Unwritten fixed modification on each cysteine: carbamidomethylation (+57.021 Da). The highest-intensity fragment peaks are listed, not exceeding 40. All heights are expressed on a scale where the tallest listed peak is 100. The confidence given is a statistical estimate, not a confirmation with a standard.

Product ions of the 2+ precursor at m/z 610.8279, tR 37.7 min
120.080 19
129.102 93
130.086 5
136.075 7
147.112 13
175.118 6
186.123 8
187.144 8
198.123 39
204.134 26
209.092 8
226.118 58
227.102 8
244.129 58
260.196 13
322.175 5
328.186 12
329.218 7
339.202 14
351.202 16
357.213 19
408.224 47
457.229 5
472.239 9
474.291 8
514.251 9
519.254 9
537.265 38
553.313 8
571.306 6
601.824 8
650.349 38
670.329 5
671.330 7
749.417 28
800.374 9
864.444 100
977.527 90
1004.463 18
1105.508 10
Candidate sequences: {"N(deam)KIDVIEGFGK": "99%"}
Molecular formula: C55H89N13O18; Calculated monoisotopic mass: 1219.6449 Da; Precursor mass error: -3.0 ppm; Explained intensity: 83%; Bonds covered: 10 of 10; Protein's organism: Flavobacterium johnsoniae; Neutral mass: 1219.641 Da
Ion assignments: y1 (147.112), y2 (204.134), y3 (351.202), y4 (408.224), y5 (537.265), y6 (650.349), y7 (749.417), y8 (864.444), y9 (977.527), y10(2+) (553.313), b2 (244.129), b3 (357.213), b4 (472.239), b5 (571.306), y1-H2O (129.102), y1-NH3 (130.086), y2-H2O (186.123), y5-H2O (519.254), b2-H2O (226.118), b2-NH3 (227.102), b3-H2O (339.202), a3 (329.218), p-H2O(2+) (601.824), IDV internal (328.186), DVIE internal (457.229), imm F (120.080)

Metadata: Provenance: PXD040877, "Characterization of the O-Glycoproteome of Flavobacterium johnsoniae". Sample source (organism): Flavobacterium johnsoniae UW101. The protease here was trypsin. Note that the instrument was Orbitrap Fusion Lumos.